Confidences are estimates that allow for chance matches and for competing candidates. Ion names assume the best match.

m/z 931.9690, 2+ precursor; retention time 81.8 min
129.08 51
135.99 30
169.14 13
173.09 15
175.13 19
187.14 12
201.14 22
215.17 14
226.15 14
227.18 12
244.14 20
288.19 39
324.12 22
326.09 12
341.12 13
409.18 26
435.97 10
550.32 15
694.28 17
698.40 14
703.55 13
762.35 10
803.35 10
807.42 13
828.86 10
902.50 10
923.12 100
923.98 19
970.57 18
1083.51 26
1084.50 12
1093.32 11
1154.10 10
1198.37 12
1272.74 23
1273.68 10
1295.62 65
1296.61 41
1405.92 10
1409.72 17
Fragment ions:
  175.13 y1+ +R
  288.19 y2+ +I
  694.28 y5+ +QYD
  807.42 y6+ +L
  970.57 y7+ +Y
  1083.51 y8+ +L
  1295.62 y10+ +PD
  1409.72 y11+ +N
  226.15 b2+ +QP
  341.12 b3+ +D
  324.12 b3-NH3+
  550.32 b5-H2O+
  762.35 b7-H2O+
  923.12 p-H2O++
  135.99 Y immonium
  1084.50 y8+ M+1
  1296.61 y10+ M+1
ID: QPDLNPDLYLQYDIR, probability 0.99
Modifications: none
Elemental formula: C84H127N21O27
Precursor mass error: +1.3 ppm
Intensity explained: 57%
Cleavages seen: 10 of 14
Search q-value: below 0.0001
Order taken from the database: Q1-P2, P6-D7, Q11-D13

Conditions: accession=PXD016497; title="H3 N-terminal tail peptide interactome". Sample source (organism): Xenopus laevis. Sample details: material: egg extract; extract: biotinylated H3.3 N-terminal tail peptide pull-down, streptavidin beads. enzyme=trypsin. Fragmentation was carried out by HCD, with Orbitrap Fusion as the instrument. Fragment m/z values are accurate only to about 0.5.